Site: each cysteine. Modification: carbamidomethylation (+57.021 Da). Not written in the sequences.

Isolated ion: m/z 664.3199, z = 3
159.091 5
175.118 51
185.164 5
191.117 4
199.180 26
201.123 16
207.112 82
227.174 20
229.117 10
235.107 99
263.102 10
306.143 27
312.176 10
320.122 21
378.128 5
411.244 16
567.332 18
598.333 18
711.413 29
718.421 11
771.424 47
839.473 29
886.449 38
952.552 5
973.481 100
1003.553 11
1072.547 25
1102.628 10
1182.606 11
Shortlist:
  YAAFGDFFVSN(+0.98)GFGVVHR (99%)
PTMs: deamidation on N11
Matched intensity: 72%
Backbone bonds with an ion: 10 of 17
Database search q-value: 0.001
Observed mass: 1989.938 Da
Stretches of unproven order: Y1-A2, F4-F8, G12-F13, G14-V15
Annotation: y1+ = 175.118; a2+ = 207.112; b2+ = 235.107; int. DF = 263.102; b3+ = 306.143; y2+ = 312.176; int. FGD = 320.122; y3+ = 411.244; y5+ = 567.332; y7+ = 771.424; y8+ = 886.449; y9+ = 973.481; y10+ = 1072.547

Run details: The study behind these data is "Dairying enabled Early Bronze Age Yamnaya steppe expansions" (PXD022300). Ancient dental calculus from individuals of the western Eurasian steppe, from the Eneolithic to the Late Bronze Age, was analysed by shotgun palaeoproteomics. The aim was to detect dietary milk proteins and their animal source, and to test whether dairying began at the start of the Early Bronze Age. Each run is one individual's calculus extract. Recorded for this sample: organism: Homo sapiens; material: dental calculus (ancient). Proteins were cut into peptides with trypsin. Measurements were performed with Q Exactive HF as the instrument.